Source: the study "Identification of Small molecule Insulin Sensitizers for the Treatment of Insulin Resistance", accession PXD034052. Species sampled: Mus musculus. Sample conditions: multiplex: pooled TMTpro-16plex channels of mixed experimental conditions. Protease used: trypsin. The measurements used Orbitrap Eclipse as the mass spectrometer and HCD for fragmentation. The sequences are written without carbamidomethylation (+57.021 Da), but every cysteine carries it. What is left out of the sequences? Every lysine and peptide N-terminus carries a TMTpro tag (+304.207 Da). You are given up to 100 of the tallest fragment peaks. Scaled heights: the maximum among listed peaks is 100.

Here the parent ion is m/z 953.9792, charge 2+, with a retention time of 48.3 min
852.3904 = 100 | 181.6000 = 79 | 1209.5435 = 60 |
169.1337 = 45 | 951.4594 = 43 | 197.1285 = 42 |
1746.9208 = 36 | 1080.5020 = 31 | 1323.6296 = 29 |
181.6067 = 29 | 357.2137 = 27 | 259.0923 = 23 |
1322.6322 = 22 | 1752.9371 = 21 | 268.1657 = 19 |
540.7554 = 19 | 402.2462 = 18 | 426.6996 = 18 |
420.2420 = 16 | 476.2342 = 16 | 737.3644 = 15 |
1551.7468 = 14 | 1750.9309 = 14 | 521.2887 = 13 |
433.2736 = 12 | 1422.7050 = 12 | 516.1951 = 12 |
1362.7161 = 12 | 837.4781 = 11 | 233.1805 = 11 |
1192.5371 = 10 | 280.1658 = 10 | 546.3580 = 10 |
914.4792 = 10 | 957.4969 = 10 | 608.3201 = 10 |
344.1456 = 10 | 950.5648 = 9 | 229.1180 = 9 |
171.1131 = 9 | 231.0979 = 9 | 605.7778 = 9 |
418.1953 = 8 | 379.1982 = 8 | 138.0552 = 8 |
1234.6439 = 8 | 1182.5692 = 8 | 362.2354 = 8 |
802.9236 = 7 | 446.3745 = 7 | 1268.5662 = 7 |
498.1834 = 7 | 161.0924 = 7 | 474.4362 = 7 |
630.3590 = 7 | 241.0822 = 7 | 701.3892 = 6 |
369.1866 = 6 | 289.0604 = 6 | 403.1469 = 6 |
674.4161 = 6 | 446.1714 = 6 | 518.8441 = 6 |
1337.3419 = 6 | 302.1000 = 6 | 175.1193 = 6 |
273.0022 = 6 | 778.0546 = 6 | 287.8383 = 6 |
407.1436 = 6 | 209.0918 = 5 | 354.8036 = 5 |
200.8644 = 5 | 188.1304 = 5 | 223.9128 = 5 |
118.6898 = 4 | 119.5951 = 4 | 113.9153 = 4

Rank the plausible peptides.
DTSEDVEELVEPVAA
Estimated confidence: 99%

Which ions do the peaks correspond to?
161.0924 y2, 268.1657 PVA internal, 344.1456 EDV internal, 357.2137 y4, 420.2420 b1, 521.2887 b2, 608.3201 b3, 737.3644 b4, 852.3904 b5, 951.4594 b6, 1080.5020 b7, 1209.5435 b8, 1322.6322 b9, 1323.6296 b9 iso1

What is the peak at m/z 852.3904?
m/z 852.3904, ion b5, the first 5 residues (DTSED), charge 1+.